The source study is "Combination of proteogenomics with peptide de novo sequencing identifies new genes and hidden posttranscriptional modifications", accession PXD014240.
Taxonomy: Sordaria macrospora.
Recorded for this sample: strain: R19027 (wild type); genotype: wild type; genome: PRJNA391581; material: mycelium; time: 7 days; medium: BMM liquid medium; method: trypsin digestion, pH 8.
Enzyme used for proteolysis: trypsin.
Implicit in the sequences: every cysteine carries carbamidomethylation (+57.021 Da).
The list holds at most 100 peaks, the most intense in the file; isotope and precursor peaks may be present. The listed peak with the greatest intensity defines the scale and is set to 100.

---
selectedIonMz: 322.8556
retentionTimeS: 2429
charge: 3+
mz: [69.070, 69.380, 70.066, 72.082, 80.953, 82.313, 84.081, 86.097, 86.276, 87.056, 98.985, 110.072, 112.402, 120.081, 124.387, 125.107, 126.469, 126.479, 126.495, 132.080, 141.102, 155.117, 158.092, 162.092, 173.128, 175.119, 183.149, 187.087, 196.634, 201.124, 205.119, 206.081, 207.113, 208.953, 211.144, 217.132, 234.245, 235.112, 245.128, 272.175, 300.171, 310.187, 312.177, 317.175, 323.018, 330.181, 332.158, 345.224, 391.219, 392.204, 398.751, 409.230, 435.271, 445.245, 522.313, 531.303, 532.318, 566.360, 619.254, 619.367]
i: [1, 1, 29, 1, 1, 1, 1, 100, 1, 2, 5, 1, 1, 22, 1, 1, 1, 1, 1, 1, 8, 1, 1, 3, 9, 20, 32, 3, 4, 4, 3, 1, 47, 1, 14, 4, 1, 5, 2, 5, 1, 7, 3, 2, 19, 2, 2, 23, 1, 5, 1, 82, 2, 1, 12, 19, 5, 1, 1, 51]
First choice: LSFPLPHR
Assignment confidence: very high, 99%
Mods: none | Elemental formula: C46H71N13O10 | Precursor error: +0.3 ppm | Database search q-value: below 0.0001 | Organism: Sordaria macrospora | Observed mass: 965.545 Da | Stretches of unproven order: L1-S2
Peak labels: 70.066 -> P immonium, 86.097 -> L/I immonium, 110.072 -> H immonium, 120.081 -> F immonium, 158.092 -> y1-NH3, 173.128 -> a2, 175.119 -> y1, 183.149 -> int PL-CO, 201.124 -> b2, 205.119 -> y3^2, 211.144 -> int PL, 217.132 -> int FP-CO, 245.128 -> int FP, 310.187 -> y5^2, 312.177 -> y2, 317.175 -> prec-NH3^3, 330.181 -> b3-H2O, 332.158 -> int SFP, 391.219 -> y3-H2O, 392.204 -> y3-NH3, 409.230 -> y3, 445.245 -> b4, 522.313 -> y4, 619.367 -> y5